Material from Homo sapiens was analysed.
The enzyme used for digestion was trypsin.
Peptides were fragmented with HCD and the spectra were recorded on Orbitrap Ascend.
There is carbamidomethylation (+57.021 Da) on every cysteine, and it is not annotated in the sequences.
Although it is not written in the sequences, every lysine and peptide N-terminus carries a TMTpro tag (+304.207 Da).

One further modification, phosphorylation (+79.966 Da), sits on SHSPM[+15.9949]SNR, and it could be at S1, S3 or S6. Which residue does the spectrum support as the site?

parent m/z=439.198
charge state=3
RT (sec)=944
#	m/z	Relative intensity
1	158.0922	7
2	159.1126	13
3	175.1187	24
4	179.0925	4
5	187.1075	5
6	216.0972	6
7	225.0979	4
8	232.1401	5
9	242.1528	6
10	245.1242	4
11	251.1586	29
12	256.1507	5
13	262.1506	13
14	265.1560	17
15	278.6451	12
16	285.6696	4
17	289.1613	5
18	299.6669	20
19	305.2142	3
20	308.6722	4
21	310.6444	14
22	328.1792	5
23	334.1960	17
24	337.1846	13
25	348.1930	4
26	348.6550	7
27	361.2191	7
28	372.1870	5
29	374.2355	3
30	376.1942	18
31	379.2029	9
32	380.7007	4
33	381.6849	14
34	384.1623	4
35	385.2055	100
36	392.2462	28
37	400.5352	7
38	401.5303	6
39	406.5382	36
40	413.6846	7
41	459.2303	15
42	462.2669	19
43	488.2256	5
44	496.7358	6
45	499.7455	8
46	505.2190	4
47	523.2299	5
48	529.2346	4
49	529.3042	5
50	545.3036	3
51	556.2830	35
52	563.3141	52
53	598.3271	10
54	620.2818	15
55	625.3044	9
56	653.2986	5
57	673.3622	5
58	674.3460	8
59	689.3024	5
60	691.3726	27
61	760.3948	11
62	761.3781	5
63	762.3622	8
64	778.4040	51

The signal assigned to b2++ at 265.1560, b1 at 392.2462 and b2 at 529.3042 is compatible with S3 and not with S1. S3, not S6, is consistent with y5++ at 310.6444, y3 at 376.1942 and y5 at 620.2818. Site = S3; peptide = SHS[+79.9663]PM[+15.9949]SNR.

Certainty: 99%
Interpreted peaks: y1-NH3 158.0922, y1 175.1187, b2-H2O++ 256.1507, b2++ 265.1560, y5-CH4SO++ 278.6451, y2 289.1613, b3-H3PO4++ 299.6669, tag ion 305.2142, y5++ 310.6444, b4-H3PO4++ 348.1930, b3++ 348.6550, y3 376.1942, b1 392.2462, p-H3PO4+++ 406.5382, y7-H3PO4++ 413.6846, y4-CH4SO 459.2303, y4-H2O 505.2190, y4 523.2299, b2 529.3042, y5-CH4SO 556.2830, b3-H3PO4 598.3271, y5 620.2818, y6-H3PO4 689.3024